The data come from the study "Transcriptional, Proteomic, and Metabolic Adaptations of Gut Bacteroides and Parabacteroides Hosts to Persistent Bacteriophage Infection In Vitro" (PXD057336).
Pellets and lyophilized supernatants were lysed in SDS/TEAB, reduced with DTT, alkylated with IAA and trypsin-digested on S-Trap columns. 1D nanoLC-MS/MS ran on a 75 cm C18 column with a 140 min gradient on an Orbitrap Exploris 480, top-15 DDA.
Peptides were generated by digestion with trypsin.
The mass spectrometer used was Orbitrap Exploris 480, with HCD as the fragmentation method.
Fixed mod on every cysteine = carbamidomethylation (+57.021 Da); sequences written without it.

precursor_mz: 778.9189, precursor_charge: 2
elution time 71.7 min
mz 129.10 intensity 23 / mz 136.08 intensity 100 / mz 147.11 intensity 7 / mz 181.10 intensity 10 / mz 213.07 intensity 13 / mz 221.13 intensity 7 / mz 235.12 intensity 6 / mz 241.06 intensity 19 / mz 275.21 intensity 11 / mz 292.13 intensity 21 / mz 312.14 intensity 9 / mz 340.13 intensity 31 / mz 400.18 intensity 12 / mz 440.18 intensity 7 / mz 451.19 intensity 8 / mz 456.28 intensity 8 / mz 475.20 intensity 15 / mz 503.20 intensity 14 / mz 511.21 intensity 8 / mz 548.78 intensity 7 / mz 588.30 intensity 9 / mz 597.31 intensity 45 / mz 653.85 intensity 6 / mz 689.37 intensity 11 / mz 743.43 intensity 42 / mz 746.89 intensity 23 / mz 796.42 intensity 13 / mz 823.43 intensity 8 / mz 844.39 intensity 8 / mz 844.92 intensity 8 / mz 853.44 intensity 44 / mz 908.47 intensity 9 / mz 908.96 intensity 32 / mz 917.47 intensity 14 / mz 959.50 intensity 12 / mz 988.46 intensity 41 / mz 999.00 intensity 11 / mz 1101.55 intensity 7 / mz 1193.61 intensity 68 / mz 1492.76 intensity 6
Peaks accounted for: y(10) at 988.46, y(11) +I at 1101.55, b(5) at 456.28
Rank 1: TALGIIPCGSGNGLAR
Chance of being right: 60%
Measured neutral mass: 1555.823 Da